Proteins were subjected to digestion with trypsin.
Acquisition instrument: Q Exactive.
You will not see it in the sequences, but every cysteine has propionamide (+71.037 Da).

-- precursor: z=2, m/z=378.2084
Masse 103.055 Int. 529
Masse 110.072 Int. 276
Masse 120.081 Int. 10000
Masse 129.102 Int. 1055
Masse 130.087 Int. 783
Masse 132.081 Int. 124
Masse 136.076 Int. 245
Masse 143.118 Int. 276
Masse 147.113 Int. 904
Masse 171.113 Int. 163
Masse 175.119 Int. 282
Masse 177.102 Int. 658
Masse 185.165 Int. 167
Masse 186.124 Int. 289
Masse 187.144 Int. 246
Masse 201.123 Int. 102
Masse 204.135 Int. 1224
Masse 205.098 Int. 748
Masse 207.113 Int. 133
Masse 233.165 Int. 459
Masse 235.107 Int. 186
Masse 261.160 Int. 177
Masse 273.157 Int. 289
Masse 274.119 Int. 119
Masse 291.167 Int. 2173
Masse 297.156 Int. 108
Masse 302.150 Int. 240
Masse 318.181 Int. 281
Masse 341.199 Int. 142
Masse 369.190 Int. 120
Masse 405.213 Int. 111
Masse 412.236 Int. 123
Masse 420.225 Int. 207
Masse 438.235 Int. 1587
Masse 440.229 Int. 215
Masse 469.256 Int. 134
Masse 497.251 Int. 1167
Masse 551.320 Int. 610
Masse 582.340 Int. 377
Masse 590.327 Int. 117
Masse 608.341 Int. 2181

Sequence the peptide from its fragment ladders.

The neutral mass calculated from the precursor m/z 378.2084 and charge 2+ is 754.402 Da.

y ladder (C-terminus first), start = water + proton (19.018):
y1 147.113: +128.095 = K
y2 204.135: +57.022 = G
y3 291.167: +87.032 = S
y4 438.235: +147.068 = F
y5 551.320: +113.085 = L/I
y6 608.341: +57.021 = G
Beyond the last y ion, up to the whole peptide (MH+): 147.07 = F

Beginning at a proton (1.007), read the b ions from the N-terminus:
b2 205.098: +204.091 = a gap, perhaps F + G
b3 318.181: +113.083 = L/I

The match is FGLFSGK (calculated mass 754.401 Da). Caveat: nothing in these steps tells L from I.

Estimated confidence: almost certain
Annotated peaks: 120.081: Imm-F, 129.102: y1-H2O, 130.087: y1-NH3, 143.118: internal GL-CO, 147.113: y1, 171.113: internal GL, 177.102: a2, 186.124: y2-H2O, 204.135: y2, 205.098: b2, 207.113: internal FS-CO, 233.165: internal LF-CO, 235.107: internal FS, 261.160: internal LF, 273.157: y3-H2O, 291.167: y3, 318.181: b3, 405.213: internal GLFS, 420.225: y4-H2O, 438.235: y4, 551.320: y5, 590.327: y6-H2O, 608.341: y6